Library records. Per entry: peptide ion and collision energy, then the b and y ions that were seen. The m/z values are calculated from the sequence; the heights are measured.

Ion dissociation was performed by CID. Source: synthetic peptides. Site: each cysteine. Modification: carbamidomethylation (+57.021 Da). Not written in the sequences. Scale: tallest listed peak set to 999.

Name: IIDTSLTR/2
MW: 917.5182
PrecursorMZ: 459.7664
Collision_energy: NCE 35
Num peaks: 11
227.175 240 b2
276.167 30 y2
342.202 50 b3
389.251 40 y3
443.250 40 b4
476.283 50 y4
530.282 20 b5
577.330 90 y5
643.366 40 b6
692.357 999 y6
805.441 40 y7

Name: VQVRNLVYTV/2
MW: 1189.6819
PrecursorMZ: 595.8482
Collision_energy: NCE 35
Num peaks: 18
219.134 250 y2
228.134 40 b2
327.203 40 b3
382.197 350 y3
405.253 30 b7++
481.266 50 y4
482.285 30 y8++
483.304 40 b4
486.785 200 b8++
537.309 839 b9++
546.314 20 y9++
708.393 20 y6
710.431 180 b6
809.499 999 b7
864.494 30 y7
963.562 60 y8
972.562 609 b8
1073.610 20 b9

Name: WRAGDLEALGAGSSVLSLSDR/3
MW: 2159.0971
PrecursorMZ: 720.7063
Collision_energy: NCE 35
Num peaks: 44
290.146 110 y2
343.188 20 b2
377.178 310 y3
414.225 10 b3
450.222 50 b8++
471.246 10 b4
490.262 310 y4
506.764 90 b9++
510.770 30 y10++
535.275 80 b10++
546.288 30 y11++
570.793 260 b11++
574.799 50 y12++
577.294 809 y5
586.273 80 b5
599.304 170 b12++
631.341 40 y13++
642.820 100 b13++
666.859 10 y14++
686.336 260 b14++
690.378 669 y6
699.357 80 b6
735.870 300 b15++
787.923 20 y16++
789.446 200 y7
792.412 999 b16++
828.400 50 b7
835.928 440 b17++
845.436 20 y17++
876.479 160 y8
892.471 529 b18++
899.437 90 b8
909.466 20 y19++
935.987 390 b19++
963.511 110 y9
987.516 40 y20++
993.500 60 b20++
1012.521 90 b9
1020.532 210 y10
1069.542 40 b10
1091.569 40 y11
1140.580 40 b11
1148.591 80 y12
1197.601 20 b12

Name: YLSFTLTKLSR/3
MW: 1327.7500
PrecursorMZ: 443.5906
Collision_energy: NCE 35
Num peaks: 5
277.155 130 b2
409.758 20 y7++
483.293 40 y8++
526.809 999 y9++
583.351 100 y10++

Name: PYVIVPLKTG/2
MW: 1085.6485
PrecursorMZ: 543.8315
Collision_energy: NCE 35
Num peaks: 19
177.087 30 y2
261.123 529 b2
305.182 50 y3
360.192 629 b3
413.773 60 y8++
418.266 20 y4
455.792 60 b8++
473.276 480 b4
495.305 80 y9++
506.315 170 b9++
515.319 999 y5
572.344 609 b5
614.387 579 y6
669.397 30 b6
727.471 669 y7
782.481 150 b7
826.540 669 y8
910.576 120 b8
989.603 60 y9

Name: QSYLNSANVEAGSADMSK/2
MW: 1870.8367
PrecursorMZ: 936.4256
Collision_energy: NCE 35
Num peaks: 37
365.185 89 y3
379.161 51 b3
448.195 25 y9++
480.212 89 y4
492.245 51 b4
497.729 13 y10++
551.249 126 y5
590.269 25 y12++
606.288 63 b5
633.785 13 y13++
638.281 126 y6
690.807 38 y14++
693.320 38 b6
695.303 519 y7
747.349 139 y15++
764.357 76 b7
766.340 619 y8
828.880 164 y16++
872.396 367 y17++
878.400 139 b8
895.383 999 y9
977.469 63 b9
994.451 278 y10
1106.511 101 b10
1108.494 569 y11
1177.548 89 b11
1179.531 354 y12
1234.570 38 b12
1266.563 430 y13
1321.602 38 b13
1380.606 379 y14
1392.639 25 b14
1493.690 126 y15
1507.666 38 b15
1638.706 25 b16
1656.753 51 y16
1725.738 38 b17

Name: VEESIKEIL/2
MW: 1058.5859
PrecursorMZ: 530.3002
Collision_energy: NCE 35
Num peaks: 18
229.118 460 b2
245.186 80 y2
358.161 140 b3
374.229 30 y3
408.211 70 b7++
416.245 30 y7++
445.193 70 b4
464.753 589 b8++
480.766 30 y8++
502.324 330 y4
558.277 160 b5
615.408 110 y5
686.372 40 b6
702.440 250 y6
815.415 470 b7
831.482 919 y7
928.499 999 b8
960.525 40 y8